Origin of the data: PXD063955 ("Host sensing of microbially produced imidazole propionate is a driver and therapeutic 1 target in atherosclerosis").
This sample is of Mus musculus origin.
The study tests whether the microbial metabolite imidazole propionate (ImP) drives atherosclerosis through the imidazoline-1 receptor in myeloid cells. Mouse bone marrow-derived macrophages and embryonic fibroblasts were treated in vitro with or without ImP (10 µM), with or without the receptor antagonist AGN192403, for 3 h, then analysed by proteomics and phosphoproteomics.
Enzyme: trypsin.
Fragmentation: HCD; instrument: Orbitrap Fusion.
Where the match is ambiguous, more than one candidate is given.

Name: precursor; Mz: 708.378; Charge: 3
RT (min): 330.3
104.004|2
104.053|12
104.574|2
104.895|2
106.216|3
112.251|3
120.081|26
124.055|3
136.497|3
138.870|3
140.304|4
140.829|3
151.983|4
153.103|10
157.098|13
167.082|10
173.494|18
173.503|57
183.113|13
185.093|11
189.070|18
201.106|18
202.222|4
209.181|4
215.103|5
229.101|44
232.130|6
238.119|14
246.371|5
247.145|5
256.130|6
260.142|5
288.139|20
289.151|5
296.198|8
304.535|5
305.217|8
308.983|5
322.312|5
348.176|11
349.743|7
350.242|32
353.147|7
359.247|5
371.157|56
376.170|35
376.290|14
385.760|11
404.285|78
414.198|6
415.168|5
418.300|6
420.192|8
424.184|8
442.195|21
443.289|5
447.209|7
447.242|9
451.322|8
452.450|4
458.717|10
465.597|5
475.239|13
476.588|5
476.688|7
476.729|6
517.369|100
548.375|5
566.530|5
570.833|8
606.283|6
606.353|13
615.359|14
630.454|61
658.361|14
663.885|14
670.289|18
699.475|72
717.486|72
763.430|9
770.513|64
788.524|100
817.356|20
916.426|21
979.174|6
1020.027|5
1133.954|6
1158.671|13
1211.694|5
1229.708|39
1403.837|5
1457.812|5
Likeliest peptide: (tmtpro)-VIISAPSADAPMFVMGVN
Probability correct: 0.99
Mods: a TMTpro tag on the N-terminus
Intensity explained: 67%
Backbone bonds with an ion: 11 of 17
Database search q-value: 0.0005
Neutral mass: 2122.112 Da
Specificity: one end was not made by the enzyme
Matched peaks: y2 (232.130); y3 (289.151); y4 (420.192); b1 (404.285); b2 (517.369); b3 (630.454); b4 (717.486); b5 (788.524); b9 (1158.671); b10 (1229.708); b12 (1457.812); y2-NH3 (215.103); b4-H2O (699.475); b5-H2O (770.513); b10-H2O (1211.694); a1 (376.290); int GV (157.098); int PS-H2O (167.082); int PS (185.093); int MG (189.070); int PM-CO (201.106); int PM (229.101); int SAP-H2O (238.119); int FV (247.145); int SAP (256.130); int VMG (288.139); int PSAD (371.157); int PMF (376.170); int DAPM (415.168); int PSADA (442.195); int APMF (447.209); int PMFV (475.239); int PMFVM (606.283); M immonium (104.053); F immonium (120.081); intact tag (305.217)